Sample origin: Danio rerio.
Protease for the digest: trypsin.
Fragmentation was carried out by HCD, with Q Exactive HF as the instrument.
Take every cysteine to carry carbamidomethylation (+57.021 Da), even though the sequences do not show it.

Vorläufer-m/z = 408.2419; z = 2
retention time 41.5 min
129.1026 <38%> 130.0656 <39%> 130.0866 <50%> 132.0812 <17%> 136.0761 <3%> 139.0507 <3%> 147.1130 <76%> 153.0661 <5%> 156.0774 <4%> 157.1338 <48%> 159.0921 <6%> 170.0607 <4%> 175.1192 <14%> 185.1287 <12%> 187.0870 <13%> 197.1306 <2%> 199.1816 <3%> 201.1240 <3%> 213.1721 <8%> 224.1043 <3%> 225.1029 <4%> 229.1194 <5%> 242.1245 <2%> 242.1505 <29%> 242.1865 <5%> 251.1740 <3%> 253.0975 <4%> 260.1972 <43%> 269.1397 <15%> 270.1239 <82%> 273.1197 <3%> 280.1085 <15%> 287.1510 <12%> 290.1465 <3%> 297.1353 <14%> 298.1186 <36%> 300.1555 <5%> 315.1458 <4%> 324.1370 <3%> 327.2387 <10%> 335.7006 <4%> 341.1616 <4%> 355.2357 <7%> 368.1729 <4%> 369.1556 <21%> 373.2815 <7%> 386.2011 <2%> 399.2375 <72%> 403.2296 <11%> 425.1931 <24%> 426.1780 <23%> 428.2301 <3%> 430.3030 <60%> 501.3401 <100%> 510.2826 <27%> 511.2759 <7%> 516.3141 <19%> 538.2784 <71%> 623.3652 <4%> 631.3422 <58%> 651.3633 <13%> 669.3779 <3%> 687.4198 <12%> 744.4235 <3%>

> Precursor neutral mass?
814.469 Da = 2 × (m/z − 1.00728).

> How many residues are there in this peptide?
7 amino acid residues.

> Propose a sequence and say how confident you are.
QWAGLIK (very high)

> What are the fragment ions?
y1-H2O = 129.1026, y1-NH3 = 130.0866, y1 = 147.1130, immonium W = 159.0921, internal AGL = 242.1505, y2-H2O = 242.1865, y5^2+ = 251.1740, y2 = 260.1972, a2 = 287.1510, b2-H2O = 297.1353, b2-NH3 = 298.1186, b2 = 315.1458, y6-NH3^2+ = 335.7006, internal AGLI = 355.2357, b3-H2O = 368.1729, b3-NH3 = 369.1556, y3 = 373.2815, precursor-H2O^2+ = 399.2375, b4-H2O = 425.1931, b4-NH3 = 426.1780, internal WAGL = 428.2301, y4 = 430.3030, y5 = 501.3401, b5-H2O = 538.2784, b6-H2O = 651.3633, b6 = 669.3779, y6 = 687.4198

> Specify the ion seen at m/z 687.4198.
Identity of m/z 687.4198: y6 - the last 6 residues (WAGLIK), charge 1+.

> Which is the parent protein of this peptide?
Phospholipid scramblase (plscr3a, A2BEN3), residues 177 to 183.

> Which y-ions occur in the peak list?
y1, y2, y3, y4, y5 and y6.

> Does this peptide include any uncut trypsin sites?
None present.